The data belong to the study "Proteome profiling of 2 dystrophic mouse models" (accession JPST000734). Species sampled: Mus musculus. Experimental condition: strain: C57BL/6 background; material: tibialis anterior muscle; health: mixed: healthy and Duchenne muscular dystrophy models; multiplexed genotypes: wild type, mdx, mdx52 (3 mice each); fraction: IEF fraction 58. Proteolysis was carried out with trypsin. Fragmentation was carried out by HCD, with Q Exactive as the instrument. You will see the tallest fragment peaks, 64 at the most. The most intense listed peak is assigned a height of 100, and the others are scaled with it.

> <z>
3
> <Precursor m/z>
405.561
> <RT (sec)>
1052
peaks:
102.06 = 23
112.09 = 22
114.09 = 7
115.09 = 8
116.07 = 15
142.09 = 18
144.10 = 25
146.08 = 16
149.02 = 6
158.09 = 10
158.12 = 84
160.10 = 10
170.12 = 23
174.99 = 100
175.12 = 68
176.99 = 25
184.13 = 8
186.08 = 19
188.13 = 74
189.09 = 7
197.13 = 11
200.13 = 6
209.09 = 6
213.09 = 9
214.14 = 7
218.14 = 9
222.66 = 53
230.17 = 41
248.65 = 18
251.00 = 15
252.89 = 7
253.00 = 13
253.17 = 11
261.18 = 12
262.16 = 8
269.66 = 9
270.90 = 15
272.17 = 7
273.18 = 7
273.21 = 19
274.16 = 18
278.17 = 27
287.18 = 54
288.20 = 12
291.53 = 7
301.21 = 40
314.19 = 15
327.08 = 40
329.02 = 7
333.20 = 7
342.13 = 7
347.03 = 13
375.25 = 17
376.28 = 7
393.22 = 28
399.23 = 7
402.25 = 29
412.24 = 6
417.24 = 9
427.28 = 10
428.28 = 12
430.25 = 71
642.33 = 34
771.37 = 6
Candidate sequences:
#1 [TMT6plex]-AEPDELRR - 0.98
Modified residues: a TMT 6/10/11-plex tag on the N-terminus
Chemical formula: C48[13C]4H88N15[15N]O17
Calculated monoisotopic mass: 1213.6618 Da
Explained intensity: 43%
From protein: C2 domain-containing protein 2 (C2cd2, E9Q3C1)
Residues the ladder does not order: P3-D4, L6-R7
Fragment assignments: y1 = 175.12; y3 2+ = 222.66; y4 2+ = 287.18; y6 2+ = 393.22; b1 = 301.21; b2 = 430.25; b4 = 642.33; b5 = 771.37; y1-NH3 = 158.09; y2-NH3 = 314.19; y3-NH3 = 427.28; y3-NH3 2+ = 214.14; y4-H2O 2+ = 278.17; b2-H2O = 412.24; a1 = 273.21; a2 = 402.25; internal-EPD = 342.13; internal-ELR = 399.23; immonium E = 102.06; immonium R-NH3 = 112.09; intact tag = 230.17